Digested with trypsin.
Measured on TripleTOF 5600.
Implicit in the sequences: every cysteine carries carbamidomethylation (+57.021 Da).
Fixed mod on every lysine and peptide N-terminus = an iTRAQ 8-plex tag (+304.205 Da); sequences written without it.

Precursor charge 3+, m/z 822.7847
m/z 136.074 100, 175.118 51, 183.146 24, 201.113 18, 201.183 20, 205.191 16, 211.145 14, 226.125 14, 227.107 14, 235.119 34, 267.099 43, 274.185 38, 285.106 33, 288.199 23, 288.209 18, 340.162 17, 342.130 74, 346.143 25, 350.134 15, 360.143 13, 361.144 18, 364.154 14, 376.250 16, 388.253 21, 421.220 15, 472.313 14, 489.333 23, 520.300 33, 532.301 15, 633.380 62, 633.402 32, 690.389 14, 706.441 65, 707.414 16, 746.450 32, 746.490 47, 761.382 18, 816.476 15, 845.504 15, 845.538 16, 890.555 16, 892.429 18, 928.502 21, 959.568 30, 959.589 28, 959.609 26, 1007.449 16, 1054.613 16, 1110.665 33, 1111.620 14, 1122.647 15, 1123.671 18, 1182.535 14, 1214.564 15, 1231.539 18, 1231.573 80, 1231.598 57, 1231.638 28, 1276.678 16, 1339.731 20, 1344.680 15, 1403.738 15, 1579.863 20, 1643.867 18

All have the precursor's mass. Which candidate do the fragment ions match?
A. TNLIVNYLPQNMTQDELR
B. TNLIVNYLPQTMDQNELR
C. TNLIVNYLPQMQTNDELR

Answer: A

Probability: 99%
What each peak is:
175.12: y1+
288.20: y2+
761.38: y6+
892.43: y7+
1231.57: y10+
1344.68: y11+
520.30: b2+
633.38: b3+
845.54: b5+
959.59: b6+
1122.65: b7+
1214.56: y10-NH3+
340.16: int. PQN
136.07: imm(Y)